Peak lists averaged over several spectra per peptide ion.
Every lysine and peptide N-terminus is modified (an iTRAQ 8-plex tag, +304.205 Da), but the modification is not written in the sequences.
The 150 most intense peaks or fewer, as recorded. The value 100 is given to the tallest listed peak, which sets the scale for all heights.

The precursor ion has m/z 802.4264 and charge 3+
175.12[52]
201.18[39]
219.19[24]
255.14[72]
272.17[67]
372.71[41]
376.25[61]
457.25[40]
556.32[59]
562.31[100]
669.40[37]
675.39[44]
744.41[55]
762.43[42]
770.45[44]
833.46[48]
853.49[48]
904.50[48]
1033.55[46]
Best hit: AGELSAAEIDNLM[+15.9949]TIVANPR (99%)
Modifications: oxidation on M13; Formula: C95[13C]7H173N28[15N]O35S; Backbone bonds with an ion: 13 of 19; From protein: Small ribosomal subunit protein uS13z/uS13y/uS13x (RPS18A, P34788); Location: 56-75
Peak labels:
y(1) 175.12
y(2) 272.17
y(4) 457.25
y(5) 556.32
y(6) 669.40
y(7) 770.45
b(1) 376.25
b(3) 562.31
b(4) 675.39
b(5) 762.43
b(6) 833.46
b(7) 904.50
b(8) 1033.55
y(2)-NH3 255.14
y(8)-CH4SO 853.49
b(5)-H2O 744.41

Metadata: This one is from Arabidopsis thaliana. Ion dissociation was performed by HCD.